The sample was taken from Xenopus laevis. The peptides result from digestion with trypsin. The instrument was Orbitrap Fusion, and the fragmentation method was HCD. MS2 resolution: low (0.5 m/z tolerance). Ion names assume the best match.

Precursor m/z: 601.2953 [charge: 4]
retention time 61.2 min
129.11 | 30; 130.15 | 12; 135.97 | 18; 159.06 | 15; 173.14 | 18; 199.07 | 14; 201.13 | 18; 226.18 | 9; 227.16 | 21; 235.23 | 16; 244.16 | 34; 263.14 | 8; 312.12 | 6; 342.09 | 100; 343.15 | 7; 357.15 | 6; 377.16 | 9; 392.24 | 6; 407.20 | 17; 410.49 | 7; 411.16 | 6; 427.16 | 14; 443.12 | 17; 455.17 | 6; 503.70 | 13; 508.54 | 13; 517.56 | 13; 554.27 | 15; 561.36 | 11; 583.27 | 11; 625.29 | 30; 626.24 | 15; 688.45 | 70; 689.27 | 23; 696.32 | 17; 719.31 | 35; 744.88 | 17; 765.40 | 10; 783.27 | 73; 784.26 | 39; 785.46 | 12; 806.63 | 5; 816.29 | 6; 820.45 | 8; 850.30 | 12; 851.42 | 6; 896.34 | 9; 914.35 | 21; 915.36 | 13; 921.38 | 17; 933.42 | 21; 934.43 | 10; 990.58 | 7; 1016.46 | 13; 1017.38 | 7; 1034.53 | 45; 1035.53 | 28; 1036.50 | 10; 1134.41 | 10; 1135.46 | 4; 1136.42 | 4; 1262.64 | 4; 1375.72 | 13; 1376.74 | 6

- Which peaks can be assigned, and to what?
  244.16 = y2 +PK; 407.20 = y3 +Y; 554.27 = y4 +M[+15.9949]; 625.29 = y5 +A; 696.32 = y6 +A; 783.27 = y7 +S; 392.24 = y7(2+); 914.35 = y8 +M; 427.16 = b4; 820.45 = b7 +YDD; 411.16 = b7(2+); 933.42 = b8 +I; 1034.53 = b9 +T; 1375.72 = b12 +PED; 688.45 = b12(2+); 744.88 = b13(2+) +I; 129.11 = y1-H2O; 226.18 = y2-H2O; 227.16 = y2-NH3; 765.40 = y7-H2O; 896.34 = y8-H2O; 1016.46 = b9-H2O; 135.97 = Imm-Y; 626.24 = y5 13C; 784.26 = y7 13C; 915.36 = y8 13C; 934.43 = b8 13C; 1017.38 = b9-H2O 13C; 1035.53 = b9 13C; 1376.74 = b12 13C

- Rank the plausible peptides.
  LKGKYDDITPEDIMSAAM[+15.9949]YPK, probability 99%

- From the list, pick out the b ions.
  b4, b7, b8, b9, b12 and b13.

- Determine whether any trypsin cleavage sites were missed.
  2, on the C-terminal side of K2 and K4.